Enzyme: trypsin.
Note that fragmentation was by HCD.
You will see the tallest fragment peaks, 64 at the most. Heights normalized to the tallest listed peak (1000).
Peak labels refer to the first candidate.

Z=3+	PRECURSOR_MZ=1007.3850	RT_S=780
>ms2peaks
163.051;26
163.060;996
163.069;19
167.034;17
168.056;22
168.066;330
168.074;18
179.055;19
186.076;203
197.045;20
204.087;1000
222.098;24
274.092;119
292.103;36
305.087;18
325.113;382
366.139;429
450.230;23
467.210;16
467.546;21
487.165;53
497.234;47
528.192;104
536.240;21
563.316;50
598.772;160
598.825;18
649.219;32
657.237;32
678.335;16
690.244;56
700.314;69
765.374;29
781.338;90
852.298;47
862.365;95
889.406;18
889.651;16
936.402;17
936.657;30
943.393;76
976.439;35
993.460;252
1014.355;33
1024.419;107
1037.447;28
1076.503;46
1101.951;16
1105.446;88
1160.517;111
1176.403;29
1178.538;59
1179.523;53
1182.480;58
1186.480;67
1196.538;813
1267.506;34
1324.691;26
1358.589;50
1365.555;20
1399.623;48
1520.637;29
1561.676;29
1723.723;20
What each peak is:
- 450.230: y4
- 563.316: y5
- 678.335: y6
- 765.374: y7
- 168.066: ox HexNAc-2H2O
- 186.076: ox HexNAc-H2O
- 204.087: ox HexNAc
- 366.139: ox HexHexNAc
- 467.210: Y2 3+
- 497.234: Y0 2+
- 528.192: ox Hex2HexNAc
- 598.772: Y1 2+
- 700.314: Y2 2+
- 781.338: Y3 2+
- 862.365: Y4 2+
- 943.393: Y5 2+
- 993.460: Y0
- 1196.538: Y1
- 1399.623: Y2
- 1561.676: Y3
- 1723.723: Y4
- 467.546: Y2 3+ M+1
ID: NNSDISSTR with an N-glycan of about 2027 Da, composition not settled
How sure: 0.90
Precursor neutral mass: 3019.133 Da